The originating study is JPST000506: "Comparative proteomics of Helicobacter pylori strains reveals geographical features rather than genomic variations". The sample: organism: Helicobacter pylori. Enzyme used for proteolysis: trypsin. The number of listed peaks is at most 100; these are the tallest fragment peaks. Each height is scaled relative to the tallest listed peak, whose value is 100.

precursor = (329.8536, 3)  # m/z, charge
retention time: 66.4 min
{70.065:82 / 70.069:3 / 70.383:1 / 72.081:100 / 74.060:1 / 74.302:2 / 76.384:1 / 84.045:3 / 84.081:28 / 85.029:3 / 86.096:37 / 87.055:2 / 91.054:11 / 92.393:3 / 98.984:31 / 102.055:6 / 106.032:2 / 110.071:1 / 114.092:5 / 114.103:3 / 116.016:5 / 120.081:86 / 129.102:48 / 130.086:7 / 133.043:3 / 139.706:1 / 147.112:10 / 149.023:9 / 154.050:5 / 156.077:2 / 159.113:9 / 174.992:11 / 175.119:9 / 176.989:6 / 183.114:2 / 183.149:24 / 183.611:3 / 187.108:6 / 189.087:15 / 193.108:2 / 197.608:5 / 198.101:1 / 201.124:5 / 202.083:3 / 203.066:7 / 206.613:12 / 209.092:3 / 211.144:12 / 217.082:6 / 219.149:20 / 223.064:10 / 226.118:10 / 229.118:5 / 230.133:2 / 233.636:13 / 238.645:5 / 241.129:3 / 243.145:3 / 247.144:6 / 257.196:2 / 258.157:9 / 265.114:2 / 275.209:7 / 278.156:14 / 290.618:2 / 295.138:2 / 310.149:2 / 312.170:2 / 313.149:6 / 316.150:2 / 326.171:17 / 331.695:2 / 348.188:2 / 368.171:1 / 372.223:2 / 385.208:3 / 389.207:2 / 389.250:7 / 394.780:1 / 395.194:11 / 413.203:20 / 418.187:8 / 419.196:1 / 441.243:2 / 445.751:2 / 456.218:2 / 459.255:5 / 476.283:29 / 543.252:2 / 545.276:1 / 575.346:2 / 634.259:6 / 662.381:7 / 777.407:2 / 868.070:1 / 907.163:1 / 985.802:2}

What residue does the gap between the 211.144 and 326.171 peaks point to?
Subtraction gives 115.027, which matches the residue mass of aspartate (D) (115.027).

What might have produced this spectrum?
1) PLDSVSNKK [99%]

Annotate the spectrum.
147.112: y1+, 74.060: y1++, 275.209: y2+, 389.250: y3+, 476.283: y4+, 238.645: y4++, 575.346: y5+, 662.381: y6+, 331.695: y6++, 777.407: y7+, 389.207: y7++, 445.751: y8++, 211.144: b2+, 326.171: b3+, 413.203: b4+, 129.102: y1-H2O+, 130.086: y1-NH3+, 257.196: y2-H2O+, 372.223: y3-NH3+, 459.255: y4-NH3+, 230.133: y4-NH3++, 395.194: b4-H2O+, 183.149: a2+, 385.208: a4+, 159.113: SV-CO internal, 187.108: SV internal, 201.124: LD-CO internal, 202.083: SN internal, 203.066: DS internal, 229.118: LD internal, 243.145: NK internal, 316.150: LDS internal, 70.065: P immonium, 72.081: V immonium, 84.081: K-NH3 immonium, 86.096: L/I immonium, 87.055: N immonium